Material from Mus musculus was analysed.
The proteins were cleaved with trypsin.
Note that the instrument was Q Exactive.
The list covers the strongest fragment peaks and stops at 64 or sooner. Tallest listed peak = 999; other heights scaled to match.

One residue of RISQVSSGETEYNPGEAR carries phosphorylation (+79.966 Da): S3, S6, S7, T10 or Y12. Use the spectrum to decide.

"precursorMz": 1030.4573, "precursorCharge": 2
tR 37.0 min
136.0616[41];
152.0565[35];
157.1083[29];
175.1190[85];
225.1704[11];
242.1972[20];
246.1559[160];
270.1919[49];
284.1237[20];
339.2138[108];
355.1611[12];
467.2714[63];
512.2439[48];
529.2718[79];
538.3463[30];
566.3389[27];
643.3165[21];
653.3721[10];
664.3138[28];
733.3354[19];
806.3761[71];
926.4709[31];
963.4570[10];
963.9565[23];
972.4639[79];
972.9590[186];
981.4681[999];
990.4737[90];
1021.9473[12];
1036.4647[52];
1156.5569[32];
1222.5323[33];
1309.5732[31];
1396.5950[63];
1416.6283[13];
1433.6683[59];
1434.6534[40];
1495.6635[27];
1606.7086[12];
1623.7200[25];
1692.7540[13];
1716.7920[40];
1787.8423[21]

The modification sits at S3, so the peptide is RIS(ph)QVSSGETEYNPGEAR. S3, not S6, is consistent with b5 at 664.3138, y13 at 1396.5950 and y14 at 1495.6635. Localization to S3 is in line with b5 at 664.3138, y12 at 1309.5732 and y13 at 1396.5950; localization to S7 is not. Putting the modification on S3 matches y9 at 1036.4647, y11 at 1222.5323 and y13 at 1396.5950; putting it on T10 does not.

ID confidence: almost certain, 99%
Ions assigned:
m/z 157.1083: y1-H2O
m/z 175.1190: y1
m/z 242.1972: a2
m/z 246.1559: y2
m/z 270.1919: b2
m/z 284.1237: internal-PGE
m/z 339.2138: b3-H3PO4
m/z 355.1611: internal-PGEA
m/z 467.2714: b4-H3PO4
m/z 512.2439: y5-NH3
m/z 529.2718: y5
m/z 566.3389: b5-H3PO4
m/z 643.3165: y6
m/z 653.3721: b6-H3PO4
m/z 664.3138: b5
m/z 733.3354: b6-H2O
m/z 806.3761: y7
m/z 926.4709: b9-H3PO4
m/z 981.4681: precursor-H3PO4++
m/z 1021.9473: precursor-NH3++
m/z 1036.4647: y9
m/z 1156.5569: b11-H3PO4
m/z 1222.5323: y11
m/z 1309.5732: y12
m/z 1396.5950: y13
m/z 1433.6683: b13-H3PO4
m/z 1495.6635: y14
m/z 1606.7086: y15-NH3
m/z 1623.7200: y15
m/z 1692.7540: y16-H3PO4
m/z 1716.7920: b16-H3PO4